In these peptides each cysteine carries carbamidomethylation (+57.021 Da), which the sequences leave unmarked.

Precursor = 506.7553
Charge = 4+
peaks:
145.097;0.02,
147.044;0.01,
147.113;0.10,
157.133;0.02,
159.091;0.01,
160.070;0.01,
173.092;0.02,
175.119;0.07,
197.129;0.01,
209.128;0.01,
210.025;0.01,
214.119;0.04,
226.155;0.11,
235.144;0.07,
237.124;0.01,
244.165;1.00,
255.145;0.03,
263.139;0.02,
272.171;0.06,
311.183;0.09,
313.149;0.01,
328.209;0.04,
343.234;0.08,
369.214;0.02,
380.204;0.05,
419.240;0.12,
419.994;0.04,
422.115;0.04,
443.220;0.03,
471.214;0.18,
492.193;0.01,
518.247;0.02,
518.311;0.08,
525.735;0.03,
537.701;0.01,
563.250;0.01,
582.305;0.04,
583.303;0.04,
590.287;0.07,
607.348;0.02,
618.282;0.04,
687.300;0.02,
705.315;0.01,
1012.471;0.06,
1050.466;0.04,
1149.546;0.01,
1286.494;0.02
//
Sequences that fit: {"VNGSPVDNHPFAGDVVFPR": "probable"}
Calculated monoisotopic mass: 2022.9912 Da; Backbone bonds with an ion: 6 of 18; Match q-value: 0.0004; Protein match: Neural cell adhesion molecule L1-like protein (CHL1, O00533); Residues: 366-384; Taxon: Homo sapiens; Precursor neutral mass: 2022.992 Da
Peak labels:
175.119,y1
214.119,b2
255.145,y2-NH3
272.171,y2
419.240,y3
518.311,y4
618.282,b12^2+

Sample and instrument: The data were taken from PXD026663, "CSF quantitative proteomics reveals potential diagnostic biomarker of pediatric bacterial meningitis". Organism of origin: Homo sapiens. The sample: material: cerebrospinal fluid. The digestion used trypsin. The instrument in this experiment was Q Exactive. Fragment m/z values are singly charged equivalents where a charge could be assigned, and as recorded otherwise.